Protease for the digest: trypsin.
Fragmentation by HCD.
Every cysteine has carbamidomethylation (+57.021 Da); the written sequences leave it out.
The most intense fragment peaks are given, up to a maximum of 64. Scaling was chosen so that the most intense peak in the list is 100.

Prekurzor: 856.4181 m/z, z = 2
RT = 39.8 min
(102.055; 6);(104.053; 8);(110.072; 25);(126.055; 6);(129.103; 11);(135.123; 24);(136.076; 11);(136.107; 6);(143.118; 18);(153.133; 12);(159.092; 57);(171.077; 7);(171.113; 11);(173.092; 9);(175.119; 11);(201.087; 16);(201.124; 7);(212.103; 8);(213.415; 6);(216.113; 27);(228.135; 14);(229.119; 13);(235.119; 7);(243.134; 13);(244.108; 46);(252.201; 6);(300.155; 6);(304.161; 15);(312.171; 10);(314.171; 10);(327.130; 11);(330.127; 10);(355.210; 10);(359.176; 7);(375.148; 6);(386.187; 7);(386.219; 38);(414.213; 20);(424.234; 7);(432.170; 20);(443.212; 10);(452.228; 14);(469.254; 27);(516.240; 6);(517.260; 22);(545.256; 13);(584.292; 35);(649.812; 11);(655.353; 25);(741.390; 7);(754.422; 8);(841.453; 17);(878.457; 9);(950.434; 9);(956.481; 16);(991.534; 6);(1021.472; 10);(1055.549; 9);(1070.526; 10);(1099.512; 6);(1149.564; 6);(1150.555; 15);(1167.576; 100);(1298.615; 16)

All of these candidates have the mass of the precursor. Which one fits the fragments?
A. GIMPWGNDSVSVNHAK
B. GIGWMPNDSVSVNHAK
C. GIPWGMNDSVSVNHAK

B = GIGWMPNDSVSVNHAK. A count of matched b and y ions gives 8 for A, 15 for B and 8 for C.

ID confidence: confident, 99%
Peak identities: 355.210 y3, 469.254 y4, 655.353 y6, 754.422 y7, 841.453 y8, 956.481 y9, 1070.526 y10, 1167.576 y11, 584.292 y11++, 1298.615 y12, 649.812 y12++, 171.113 b2, 228.135 b3, 414.213 b4, 545.256 b5, 129.103 y1-H2O, 201.124 y2-NH3, 452.228 y4-NH3, 1149.564 y11-H2O, 1150.555 y11-NH3, 143.118 a2, 386.219 a4, 517.260 a5, 212.103 int. PN, 216.113 int. GW-CO, 244.108 int. GW, 327.130 int. PND, 375.148 int. GWM, 104.053 immonium M, 110.072 immonium H, 159.092 immonium W